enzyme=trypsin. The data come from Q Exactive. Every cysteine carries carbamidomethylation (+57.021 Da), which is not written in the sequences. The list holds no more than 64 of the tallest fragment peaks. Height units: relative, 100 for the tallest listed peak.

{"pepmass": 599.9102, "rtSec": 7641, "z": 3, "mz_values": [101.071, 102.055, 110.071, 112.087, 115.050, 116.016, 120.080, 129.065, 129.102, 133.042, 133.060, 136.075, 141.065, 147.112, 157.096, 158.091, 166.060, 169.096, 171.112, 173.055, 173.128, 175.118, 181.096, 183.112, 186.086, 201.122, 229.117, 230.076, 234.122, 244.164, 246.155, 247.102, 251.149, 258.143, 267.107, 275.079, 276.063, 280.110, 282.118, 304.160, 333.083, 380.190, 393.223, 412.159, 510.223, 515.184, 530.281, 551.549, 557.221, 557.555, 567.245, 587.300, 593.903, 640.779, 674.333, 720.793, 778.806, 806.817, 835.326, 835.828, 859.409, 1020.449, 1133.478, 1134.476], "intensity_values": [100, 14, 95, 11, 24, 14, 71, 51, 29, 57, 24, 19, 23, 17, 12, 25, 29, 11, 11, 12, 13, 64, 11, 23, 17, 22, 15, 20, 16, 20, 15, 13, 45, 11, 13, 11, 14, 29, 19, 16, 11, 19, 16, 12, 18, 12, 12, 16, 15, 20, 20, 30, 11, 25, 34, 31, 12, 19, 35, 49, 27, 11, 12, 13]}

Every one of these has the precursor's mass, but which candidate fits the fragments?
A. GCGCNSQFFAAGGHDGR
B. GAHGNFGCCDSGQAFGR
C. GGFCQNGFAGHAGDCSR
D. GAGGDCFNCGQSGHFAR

D

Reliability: 0.99
Peak identities: [(101.071, "a(2)"), (110.071, "immonium H"), (112.087, "immonium R-17"), (115.050, "internal GG"), (120.080, "immonium F"), (129.065, "b(2)"), (133.042, "immonium C(cam)"), (158.091, "a(3)"), (173.055, "internal GD"), (175.118, "y(1)"), (186.086, "b(3)"), (230.076, "internal GGD"), (246.155, "y(2)"), (275.079, "internal NC"), (276.063, "internal DC"), (282.118, "internal SGH"), (333.083, "internal GDC"), (393.223, "y(3)"), (510.223, "y(9)^2+"), (530.281, "y(4)"), (557.221, "y(15)^3+"), (557.555, "y(15)^3+ 13C"), (567.245, "y(10)^2+"), (587.300, "y(5)"), (593.903, "parent-18^3+"), (640.779, "y(11)^2+"), (674.333, "y(6)"), (720.793, "y(12)^2+"), (806.817, "y(14)^2+"), (835.326, "y(15)^2+"), (835.828, "y(15)^2+ 13C"), (859.409, "y(8)"), (1133.478, "y(10)"), (1134.476, "y(10) 13C")]